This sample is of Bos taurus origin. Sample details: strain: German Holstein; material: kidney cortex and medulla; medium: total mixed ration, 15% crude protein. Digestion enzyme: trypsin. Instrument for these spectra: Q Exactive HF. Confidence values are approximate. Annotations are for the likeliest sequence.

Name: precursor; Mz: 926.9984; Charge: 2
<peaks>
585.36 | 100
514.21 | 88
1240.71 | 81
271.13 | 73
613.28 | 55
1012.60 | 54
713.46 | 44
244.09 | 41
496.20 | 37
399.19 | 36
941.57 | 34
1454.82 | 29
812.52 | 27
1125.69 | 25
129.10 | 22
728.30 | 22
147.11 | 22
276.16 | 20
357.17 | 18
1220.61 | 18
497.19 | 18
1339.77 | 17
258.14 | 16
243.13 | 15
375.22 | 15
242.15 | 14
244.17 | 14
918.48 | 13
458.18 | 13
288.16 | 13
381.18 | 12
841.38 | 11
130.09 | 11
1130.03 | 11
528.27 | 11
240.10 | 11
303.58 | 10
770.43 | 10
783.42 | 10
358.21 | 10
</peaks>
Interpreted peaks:
147.11  y1
276.16  y2
375.22  y3
585.36  y5
713.46  y6
812.52  y7
941.57  y8
1012.60  y9
1125.69  y10
1240.71  y11
1339.77  y12
1454.82  y13
271.13  b2
399.19  b3
514.21  b4
613.28  b5
728.30  b6
841.38  b7
129.10  y1-H2O
130.09  y1-NH3
258.14  y2-H2O
783.42  y14-NH3 2+
381.18  b3-H2O
496.20  b4-H2O
497.19  b4-NH3
243.13  a2
918.48  prec-NH3 2+
242.15  int LQ
244.09  int QD
357.17  int LQD
Interpretation: [Formyl]-ELQDVDLAEVKPLVEK, 0.90
Modified residues: formylation on the N-terminus
Theoretical neutral mass: 1851.9830 Da
Matched intensity: 89%
Cleavages seen: 13 of 15
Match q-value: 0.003
Species: Bos taurus
Precursor neutral mass: 1851.982 Da
Stretches of unproven order: E1-L2, P12-L13